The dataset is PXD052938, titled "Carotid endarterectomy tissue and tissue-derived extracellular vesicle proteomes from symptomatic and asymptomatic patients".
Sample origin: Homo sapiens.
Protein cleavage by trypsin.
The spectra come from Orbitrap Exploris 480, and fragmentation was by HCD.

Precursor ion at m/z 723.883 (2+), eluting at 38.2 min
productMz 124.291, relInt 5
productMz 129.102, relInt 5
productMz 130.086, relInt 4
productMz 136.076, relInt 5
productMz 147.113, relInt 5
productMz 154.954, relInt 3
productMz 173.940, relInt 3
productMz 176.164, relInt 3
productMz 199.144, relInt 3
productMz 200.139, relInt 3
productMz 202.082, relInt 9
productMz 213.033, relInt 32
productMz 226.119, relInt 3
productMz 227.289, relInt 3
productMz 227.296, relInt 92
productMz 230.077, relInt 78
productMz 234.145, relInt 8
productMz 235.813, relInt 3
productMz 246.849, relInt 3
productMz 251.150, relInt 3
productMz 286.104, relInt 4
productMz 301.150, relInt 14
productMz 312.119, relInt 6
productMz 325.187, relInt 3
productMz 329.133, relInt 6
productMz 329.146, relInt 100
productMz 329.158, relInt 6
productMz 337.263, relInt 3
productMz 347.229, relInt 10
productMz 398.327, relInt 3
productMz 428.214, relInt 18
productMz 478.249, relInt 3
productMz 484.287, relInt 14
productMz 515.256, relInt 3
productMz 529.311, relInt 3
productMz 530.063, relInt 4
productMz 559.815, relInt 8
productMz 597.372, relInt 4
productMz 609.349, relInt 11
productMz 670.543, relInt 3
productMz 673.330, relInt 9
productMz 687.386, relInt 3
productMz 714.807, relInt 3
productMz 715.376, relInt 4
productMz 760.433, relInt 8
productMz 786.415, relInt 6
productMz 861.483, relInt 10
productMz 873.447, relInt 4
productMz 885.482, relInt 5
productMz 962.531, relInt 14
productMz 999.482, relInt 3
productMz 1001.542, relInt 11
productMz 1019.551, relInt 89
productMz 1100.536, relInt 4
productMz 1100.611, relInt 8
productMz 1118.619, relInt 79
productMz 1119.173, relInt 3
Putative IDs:
- NDVVGTTYLHLSK: 99%
Theoretical neutral mass: 1445.7514 Da
Bonds covered: 11 of 12
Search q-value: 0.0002
From protein: Myoferlin (MYOF, Q9NZM1)
Protein positions: 451-463
Neutral mass: 1445.751 Da
Fragment annotation: y1-H2O 129.102, y1-NH3 130.086, Y immonium 136.076, y1 147.113, VV internal 199.144, a2 202.082, b2 230.077, y2 234.145, LH internal 251.150, a3 301.150, b3-NH3 312.119, b3 329.146, y3 347.229, b4 428.214, y4 484.287, y10++ 559.815, y5 597.372, y11++ 609.349, precursor-NH3++ 715.376, y6 760.433, y7 861.483, y8 962.531, y9-H2O 1001.542, y9 1019.551, b10 1100.536, y10-H2O 1100.611, y10 1118.619